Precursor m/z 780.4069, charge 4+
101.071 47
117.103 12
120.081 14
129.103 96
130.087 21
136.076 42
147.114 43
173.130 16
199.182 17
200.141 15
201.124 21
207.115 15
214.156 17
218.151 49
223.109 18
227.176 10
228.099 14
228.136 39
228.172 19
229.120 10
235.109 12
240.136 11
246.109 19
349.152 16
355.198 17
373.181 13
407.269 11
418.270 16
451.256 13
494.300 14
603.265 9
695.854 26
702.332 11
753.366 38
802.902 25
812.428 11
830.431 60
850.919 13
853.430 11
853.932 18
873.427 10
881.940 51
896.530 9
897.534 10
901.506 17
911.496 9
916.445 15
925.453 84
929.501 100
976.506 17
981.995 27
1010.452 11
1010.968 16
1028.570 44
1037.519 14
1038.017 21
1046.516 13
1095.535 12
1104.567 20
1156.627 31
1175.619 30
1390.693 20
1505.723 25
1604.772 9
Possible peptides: {"VKVETTDGVVQLSGTVDSQAQSDRAESIAK": "firm, 99%"}
PTMs: none | Precursor mass error: +6.3 ppm | Order not fixed by the main ion series: V1-K2, V3-G8, S18-Q19, S22-E26, S27-I28
What each peak is: 101.07 -> imm(Q) | 129.10 -> y1-H2O | 130.09 -> y1-NH3 | 147.11 -> y1 | 200.14 -> y2-H2O | 201.12 -> y2-NH3 | 218.15 -> y2 | 228.10 -> int(SGT-H2O) | 228.14 -> int(VQ) | 228.17 -> b2 | 229.12 -> int(VE) | 246.11 -> int(SGT) | 418.27 -> y4 | 695.85 -> y13 2+ | 753.37 -> y14 2+ | 802.90 -> y15 2+ | 812.43 -> b8-H2O | 830.43 -> b8 | 853.43 -> y16 2+ | 853.93 -> y16 2+ isotope | 873.43 -> y17-NH3 2+ | 881.94 -> y17 2+ | 901.51 -> a9 | 911.50 -> b9-H2O | 916.45 -> y18-H2O 2+ | 925.45 -> y18 2+ | 929.50 -> b9 | 976.51 -> y9 | 982.00 -> y19 2+ | 1028.57 -> b10 | 1037.52 -> y20-NH3 2+ | 1038.02 -> y20-NH3 2+ isotope | 1104.57 -> y10 | 1156.63 -> b11 | 1175.62 -> y11 | 1390.69 -> y13 | 1505.72 -> y14

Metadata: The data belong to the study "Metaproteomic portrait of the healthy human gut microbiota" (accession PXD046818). Enzyme: trypsin. Setup: orbitrap, HCD.